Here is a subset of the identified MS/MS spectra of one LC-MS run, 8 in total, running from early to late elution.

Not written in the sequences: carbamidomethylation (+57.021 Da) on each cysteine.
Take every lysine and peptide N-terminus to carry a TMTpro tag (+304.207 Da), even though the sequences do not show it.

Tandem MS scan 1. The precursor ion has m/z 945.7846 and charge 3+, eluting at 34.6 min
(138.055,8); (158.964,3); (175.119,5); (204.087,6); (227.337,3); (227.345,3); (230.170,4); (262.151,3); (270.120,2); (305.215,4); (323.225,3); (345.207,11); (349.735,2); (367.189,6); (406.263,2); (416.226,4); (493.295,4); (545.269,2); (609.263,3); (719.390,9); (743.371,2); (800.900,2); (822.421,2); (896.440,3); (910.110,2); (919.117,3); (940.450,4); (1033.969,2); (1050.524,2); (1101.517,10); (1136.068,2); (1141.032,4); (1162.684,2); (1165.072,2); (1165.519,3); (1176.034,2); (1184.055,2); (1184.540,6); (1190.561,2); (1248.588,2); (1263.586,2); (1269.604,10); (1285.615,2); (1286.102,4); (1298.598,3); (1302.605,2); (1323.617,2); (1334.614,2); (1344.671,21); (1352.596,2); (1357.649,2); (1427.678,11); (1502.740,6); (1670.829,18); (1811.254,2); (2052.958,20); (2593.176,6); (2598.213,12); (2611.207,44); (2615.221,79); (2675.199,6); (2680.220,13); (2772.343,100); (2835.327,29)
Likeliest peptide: TSPEPQREDASPAPGTTAEEAM[Oxidation]SR
P(correct): 90%
Bonds covered: 9 of 23 | Order taken from the database: P3-E4, P5-D9, A10-S11, P12-A13, P14-E19, E20-M22
Labelled peaks: 175.12 [y1] | 262.15 [y2] | 305.22 [whole tag] | 406.26 [b1] | 416.23 [y4-CH4SO] | 493.30 [b2] | 545.27 [y5-CH4SO] | 609.26 [y5] | 719.39 [b4] | 1101.52 [y11-CH4SO] | 1165.52 [y11] | 1269.60 [y13-CH4SO] | 1344.67 [b9] | 1427.68 [y15-CH4SO] | 1502.74 [b11] | 1670.83 [b13] | 2052.96 [y20-CH4SO] | 2835.33 [prec]

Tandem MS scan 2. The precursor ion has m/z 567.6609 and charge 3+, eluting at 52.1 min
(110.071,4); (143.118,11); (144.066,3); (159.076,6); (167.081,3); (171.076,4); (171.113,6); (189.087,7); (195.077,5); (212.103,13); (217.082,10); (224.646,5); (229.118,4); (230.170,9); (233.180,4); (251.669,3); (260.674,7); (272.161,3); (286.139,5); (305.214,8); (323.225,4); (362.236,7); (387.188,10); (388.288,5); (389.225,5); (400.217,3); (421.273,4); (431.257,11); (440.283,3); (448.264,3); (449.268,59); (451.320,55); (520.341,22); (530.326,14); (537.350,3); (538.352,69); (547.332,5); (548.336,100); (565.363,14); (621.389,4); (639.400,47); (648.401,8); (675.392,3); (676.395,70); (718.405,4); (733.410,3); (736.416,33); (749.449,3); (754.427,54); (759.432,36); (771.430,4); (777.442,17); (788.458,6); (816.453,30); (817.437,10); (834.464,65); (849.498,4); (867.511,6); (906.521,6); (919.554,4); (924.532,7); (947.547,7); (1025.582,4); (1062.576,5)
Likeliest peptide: GSVQTGLDTSK
P(correct): 99%
Bonds covered: 10 of 10 | Source protein: Perilipin 4 (Plin4, M0R7S5) | Order taken from the database: none
Labelled peaks: 143.12 [int. GL-CO] | 159.08 [int. TG] | 171.08 [int. TS-H2O] | 171.11 [int. GL] | 189.09 [int. TS] | 217.08 [int. DT] | 229.12 [int. LD] | 260.67 [y2-H2O^2] | 272.16 [int. TGL] | 286.14 [int. GLD] | 305.21 [whole tag] | 362.24 [b1] | 387.19 [int. TGLD] | 400.22 [int. QTGL] | 421.27 [a2] | 431.26 [b2-H2O] | 449.27 [b2] | 451.32 [y1] | 520.34 [a3] | 530.33 [b3-H2O] | 538.35 [y2] | 548.34 [b3] | 621.39 [y3-H2O] | 639.40 [y3] | 648.40 [a4] | 676.40 [b4] | 736.42 [y4-H2O] | 749.45 [a5] | 754.43 [y4] | 759.43 [b5-H2O] | 777.44 [b5] | 816.45 [b6-H2O] | 817.44 [b6-NH3] | 834.46 [b6] | 849.50 [y5-H2O] | 867.51 [y5] | 906.52 [y6-H2O] | 919.55 [a7] | 924.53 [y6] | 947.55 [b7] | 1025.58 [y7] | 1062.58 [b8]

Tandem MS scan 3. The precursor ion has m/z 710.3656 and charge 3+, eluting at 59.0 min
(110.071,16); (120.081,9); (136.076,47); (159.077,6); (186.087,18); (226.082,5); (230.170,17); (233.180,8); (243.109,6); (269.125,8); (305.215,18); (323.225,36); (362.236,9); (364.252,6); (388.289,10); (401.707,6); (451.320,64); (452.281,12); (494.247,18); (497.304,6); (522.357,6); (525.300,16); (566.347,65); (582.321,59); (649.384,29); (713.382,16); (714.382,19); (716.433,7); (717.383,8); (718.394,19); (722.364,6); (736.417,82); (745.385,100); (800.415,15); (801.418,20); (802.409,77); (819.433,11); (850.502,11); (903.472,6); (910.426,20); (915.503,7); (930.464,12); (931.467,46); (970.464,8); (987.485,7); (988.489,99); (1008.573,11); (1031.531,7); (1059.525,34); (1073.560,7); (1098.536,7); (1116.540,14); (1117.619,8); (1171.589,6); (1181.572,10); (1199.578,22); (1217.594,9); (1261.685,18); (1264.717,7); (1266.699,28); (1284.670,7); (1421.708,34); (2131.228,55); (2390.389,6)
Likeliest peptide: GYGYGQGAGTLSM[Oxidation]DK
P(correct): 99%
Bonds covered: 11 of 14 | Source protein: Cysteine and glycine-rich protein 1 (Csrp1, P47875) | Order taken from the database: A8-L11
Labelled peaks: 136.08 [immonium Y] | 186.09 [int. GAG] | 243.11 [int. GQG] | 305.22 [whole tag] | 362.24 [b1] | 451.32 [y1] | 497.30 [a2] | 525.30 [b2] | 566.35 [y2] | 582.32 [b3] | 649.38 [y3-CH4SO] | 713.38 [y3] | 736.42 [y4-CH4SO] | 745.39 [b4] | 800.42 [y4] | 802.41 [b5] | 930.46 [b6] | 970.46 [b7-NH3] | 987.49 [b7]

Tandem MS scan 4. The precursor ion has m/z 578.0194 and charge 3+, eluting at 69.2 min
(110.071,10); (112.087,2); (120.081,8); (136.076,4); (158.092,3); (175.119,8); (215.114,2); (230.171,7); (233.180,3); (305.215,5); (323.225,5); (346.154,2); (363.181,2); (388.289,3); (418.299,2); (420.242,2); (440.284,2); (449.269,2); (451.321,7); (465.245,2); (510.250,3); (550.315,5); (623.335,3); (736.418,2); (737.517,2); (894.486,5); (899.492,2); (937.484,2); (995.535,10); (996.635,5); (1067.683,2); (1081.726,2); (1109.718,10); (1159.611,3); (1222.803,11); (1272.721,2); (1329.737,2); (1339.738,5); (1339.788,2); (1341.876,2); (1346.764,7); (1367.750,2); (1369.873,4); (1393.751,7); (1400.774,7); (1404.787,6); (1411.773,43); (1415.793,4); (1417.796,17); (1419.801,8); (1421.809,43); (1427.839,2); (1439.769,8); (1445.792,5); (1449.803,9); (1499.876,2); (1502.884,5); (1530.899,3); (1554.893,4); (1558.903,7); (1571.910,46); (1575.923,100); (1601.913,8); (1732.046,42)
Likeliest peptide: KTGTILFMGR
P(correct): 90%
Bonds covered: 7 of 9 | Source protein: Neuroserpin (Serpini1, Q9JLD2) | Order taken from the database: G3-T4, M8-G9
Labelled peaks: 112.09 [immonium R-NH3] | 120.08 [immonium F] | 158.09 [y1-NH3] | 175.12 [y1] | 215.11 [y2-NH3] | 305.22 [whole tag] | 346.15 [y3-NH3] | 363.18 [y3] | 510.25 [y4] | 623.34 [y5] | 736.42 [y6] | 737.52 [b1] | 894.49 [y8] | 995.54 [y9] | 996.64 [b4] | 1081.73 [a5] | 1109.72 [b5] | 1222.80 [b6] | 1341.88 [a7] | 1369.87 [b7] | 1732.05 [prec]

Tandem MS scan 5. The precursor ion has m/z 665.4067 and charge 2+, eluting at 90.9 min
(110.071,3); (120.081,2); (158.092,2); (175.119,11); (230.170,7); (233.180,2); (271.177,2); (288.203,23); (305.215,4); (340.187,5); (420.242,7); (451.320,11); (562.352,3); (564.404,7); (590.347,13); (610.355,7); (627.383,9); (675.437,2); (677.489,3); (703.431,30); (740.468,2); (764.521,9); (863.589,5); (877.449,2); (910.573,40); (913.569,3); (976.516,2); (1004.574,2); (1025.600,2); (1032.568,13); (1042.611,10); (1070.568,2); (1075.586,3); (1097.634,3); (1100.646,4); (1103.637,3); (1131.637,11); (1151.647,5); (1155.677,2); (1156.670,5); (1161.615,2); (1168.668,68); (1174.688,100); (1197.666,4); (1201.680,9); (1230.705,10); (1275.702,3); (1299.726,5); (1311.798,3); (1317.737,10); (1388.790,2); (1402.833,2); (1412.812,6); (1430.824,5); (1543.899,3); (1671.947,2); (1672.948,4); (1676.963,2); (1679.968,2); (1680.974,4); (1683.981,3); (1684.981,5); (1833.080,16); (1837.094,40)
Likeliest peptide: DGLIPLEIR
P(correct): 99%
Bonds covered: 6 of 8 | Source protein: Methanethiol oxidase (Selenbp1, Q8VIF7) | Order taken from the database: G2-L3, P5-L6
Labelled peaks: 158.09 [y1-NH3] | 175.12 [y1] | 271.18 [y2-NH3] | 288.20 [y2] | 305.22 [whole tag] | 340.19 [int. PLE] | 420.24 [b1] | 562.35 [a3] | 590.35 [b3] | 610.36 [y5-NH3] | 627.38 [y5] | 675.44 [a4] | 703.43 [b4] | 740.47 [y6] | 910.57 [y8] | 913.57 [b6] | 1042.61 [b7]

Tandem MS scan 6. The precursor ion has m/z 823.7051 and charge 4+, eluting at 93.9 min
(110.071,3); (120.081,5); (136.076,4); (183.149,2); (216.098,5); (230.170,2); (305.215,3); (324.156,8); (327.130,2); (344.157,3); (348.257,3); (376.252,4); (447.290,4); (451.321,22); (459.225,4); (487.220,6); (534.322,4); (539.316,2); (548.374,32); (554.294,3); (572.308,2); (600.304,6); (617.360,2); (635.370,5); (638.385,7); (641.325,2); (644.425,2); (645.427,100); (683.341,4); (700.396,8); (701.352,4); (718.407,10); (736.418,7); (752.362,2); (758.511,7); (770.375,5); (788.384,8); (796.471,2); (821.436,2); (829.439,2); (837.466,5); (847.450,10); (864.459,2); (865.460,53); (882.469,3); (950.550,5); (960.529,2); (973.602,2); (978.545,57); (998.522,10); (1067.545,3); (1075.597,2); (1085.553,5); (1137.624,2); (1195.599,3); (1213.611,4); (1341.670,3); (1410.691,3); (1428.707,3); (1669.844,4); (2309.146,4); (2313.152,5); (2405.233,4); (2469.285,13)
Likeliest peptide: AASTTELPPEYLTSPLSQQSQLPPK
P(correct): 99%
Bonds covered: 13 of 24 | Source protein: Hepatocyte growth factor-regulated tyrosine kinase substrate (Hgs, Q9JJ50) | Order taken from the database: P9-Q19, S20-Q21
Labelled peaks: 136.08 [immonium Y] | 216.10 [int. SQ] | 305.22 [whole tag] | 324.16 [int. PPE] | 344.16 [int. SQQ] | 348.26 [a1] | 376.25 [b1] | 447.29 [b2] | 451.32 [y1] | 487.22 [int. PPEY] | 534.32 [b3] | 548.37 [y2] | 554.29 [int. PLSQQ] | 600.30 [int. PPEYL] | 617.36 [b4-H2O] | 635.37 [b4] | 641.33 [int. PLSQQS] | 645.43 [y3] | 701.35 [int. PPEYLT] | 718.41 [b5-H2O] | 736.42 [b5] | 758.51 [y4] | 837.47 [a6] | 847.45 [b6-H2O] | 865.46 [b6] | 950.55 [a7] | 960.53 [b7-H2O] | 973.60 [y6] | 978.55 [b7] | 1075.60 [b8]

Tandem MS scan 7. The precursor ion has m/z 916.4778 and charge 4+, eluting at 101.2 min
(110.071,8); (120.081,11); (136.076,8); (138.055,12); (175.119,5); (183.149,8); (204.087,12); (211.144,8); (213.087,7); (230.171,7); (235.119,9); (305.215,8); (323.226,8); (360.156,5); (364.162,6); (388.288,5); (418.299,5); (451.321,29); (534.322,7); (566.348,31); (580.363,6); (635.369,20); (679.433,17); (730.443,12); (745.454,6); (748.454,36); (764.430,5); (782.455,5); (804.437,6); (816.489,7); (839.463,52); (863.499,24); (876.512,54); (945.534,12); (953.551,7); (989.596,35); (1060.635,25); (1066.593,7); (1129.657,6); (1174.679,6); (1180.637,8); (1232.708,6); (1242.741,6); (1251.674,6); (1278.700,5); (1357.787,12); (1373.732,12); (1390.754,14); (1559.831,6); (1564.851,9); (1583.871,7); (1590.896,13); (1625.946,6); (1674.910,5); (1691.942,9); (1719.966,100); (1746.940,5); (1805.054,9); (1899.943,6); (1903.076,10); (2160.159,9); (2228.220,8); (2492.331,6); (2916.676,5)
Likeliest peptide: TQTLQLANTDPLYPDFSTTANNICIDK
P(correct): 99%
Bonds covered: 16 of 26 | Source protein: N-acetylgalactosamine kinase (Galk2, Q5XIG6) | Order taken from the database: T1-Q2, T9-D10, P11-Y13, P14-T19, N22-I23
Labelled peaks: 120.08 [immonium F] | 136.08 [immonium Y] | 183.15 [int. PL-CO] | 211.14 [int. PL] | 213.09 [int. DP] | 305.22 [whole tag] | 360.16 [int. PDF] | 451.32 [y1] | 534.32 [b2] | 566.35 [y2] | 635.37 [b3] | 679.43 [y3] | 730.44 [b4-H2O] | 748.45 [b4] | 839.46 [y4] | 876.51 [b5] | 989.60 [b6] | 1060.64 [b7] | 1066.59 [y6] | 1174.68 [b8] | 1180.64 [y7] | 1251.67 [y8] | 1373.73 [b10-NH3] | 1390.75 [b10] | 1583.87 [b12-NH3] | 1746.94 [b13-NH3] | 1899.94 [y14]

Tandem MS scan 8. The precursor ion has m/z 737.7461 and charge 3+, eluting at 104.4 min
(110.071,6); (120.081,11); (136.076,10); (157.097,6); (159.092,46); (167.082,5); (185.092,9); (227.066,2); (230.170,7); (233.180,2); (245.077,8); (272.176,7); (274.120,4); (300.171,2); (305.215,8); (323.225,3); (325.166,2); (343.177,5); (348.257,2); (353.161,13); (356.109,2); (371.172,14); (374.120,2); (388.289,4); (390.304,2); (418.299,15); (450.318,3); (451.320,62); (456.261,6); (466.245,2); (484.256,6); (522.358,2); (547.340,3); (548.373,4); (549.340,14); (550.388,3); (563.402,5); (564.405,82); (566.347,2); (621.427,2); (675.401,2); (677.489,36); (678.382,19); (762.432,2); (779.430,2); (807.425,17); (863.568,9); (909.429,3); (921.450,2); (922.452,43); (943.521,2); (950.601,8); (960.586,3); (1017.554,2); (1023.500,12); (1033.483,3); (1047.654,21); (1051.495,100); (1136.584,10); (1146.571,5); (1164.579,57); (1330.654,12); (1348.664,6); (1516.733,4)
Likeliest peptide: LMEEDELPSWIIK
P(correct): 99%
Bonds covered: 12 of 12 | Order taken from the database: none
Labelled peaks: 157.10 [int. PS-CO] | 159.09 [immonium W] | 167.08 [int. PS-H2O] | 185.09 [int. PS] | 227.07 [int. ED-H2O] | 245.08 [int. ED] | 272.18 [int. WI-CO] | 274.12 [int. SW] | 300.17 [int. WI] | 305.22 [whole tag] | 353.16 [int. PSW-H2O] | 356.11 [int. EED-H2O] | 371.17 [int. PSW] | 374.12 [int. EED] | 390.30 [a1] | 418.30 [b1] | 451.32 [y1] | 484.26 [int. LPSW] | 549.34 [b2] | 564.41 [y2] | 677.49 [y3] | 678.38 [b3] | 779.43 [a4] | 807.43 [b4] | 863.57 [y4] | 922.45 [b5] | 950.60 [y5] | 1023.50 [a6] | 1033.48 [b6-H2O] | 1047.65 [y6] | 1051.50 [b6] | 1136.58 [a7] | 1146.57 [b7-H2O] | 1164.58 [b7] | 1330.65 [b9-H2O] | 1348.66 [b9] | 1516.73 [b10-H2O]

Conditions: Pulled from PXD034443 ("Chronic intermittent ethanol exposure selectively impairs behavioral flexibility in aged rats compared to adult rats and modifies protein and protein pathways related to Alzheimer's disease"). The biological material was derived from Rattus norvegicus. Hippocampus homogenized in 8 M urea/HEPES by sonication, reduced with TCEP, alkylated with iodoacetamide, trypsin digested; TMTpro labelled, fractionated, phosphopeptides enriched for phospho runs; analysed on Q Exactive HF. Experimental condition: material: hippocampus; time: young adult (8 weeks old at start); tmt mix: ethanol gavage and water gavage rats; fraction: 2. The enzyme used for digestion was trypsin. These spectra were measured on Q Exactive HF.